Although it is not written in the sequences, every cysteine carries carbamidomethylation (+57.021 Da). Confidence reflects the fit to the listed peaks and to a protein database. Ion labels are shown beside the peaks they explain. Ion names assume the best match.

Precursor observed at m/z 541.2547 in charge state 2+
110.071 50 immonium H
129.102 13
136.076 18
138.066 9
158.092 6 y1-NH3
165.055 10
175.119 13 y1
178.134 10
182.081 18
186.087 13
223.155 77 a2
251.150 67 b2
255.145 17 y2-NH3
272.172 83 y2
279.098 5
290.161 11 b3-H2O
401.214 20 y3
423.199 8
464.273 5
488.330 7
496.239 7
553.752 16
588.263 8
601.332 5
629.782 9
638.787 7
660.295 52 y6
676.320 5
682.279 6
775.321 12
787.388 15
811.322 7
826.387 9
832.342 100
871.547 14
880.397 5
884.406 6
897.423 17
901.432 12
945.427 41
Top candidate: HLGNGSDEPR (confident)
Modified residues: none; Precursor error: +0.0 ppm; Organism: Caenorhabditis elegans; Neutral mass: 1080.495 Da; Termini: one end was not made by the enzyme; Order not fixed by the main ion series: H1-L2, G3-N4, G5-D7

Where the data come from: Source species: Caenorhabditis elegans. Sample conditions: strain: syp-4::ha(ie29); gfp::cosa-1(meIs8); genotype: HA-tagged SYP-4, GFP-tagged COSA-1; material: meiotic nuclei from germline; time: young adult (48 hours after L1); medium: peptone-enriched nematode growth medium with E. coli OP50; treatment: bait: anti-HA antibody (SYP-4::HA); extract: anti-HA immunoprecipitation, in-gel digestion. Proteolysis: chymotrypsin.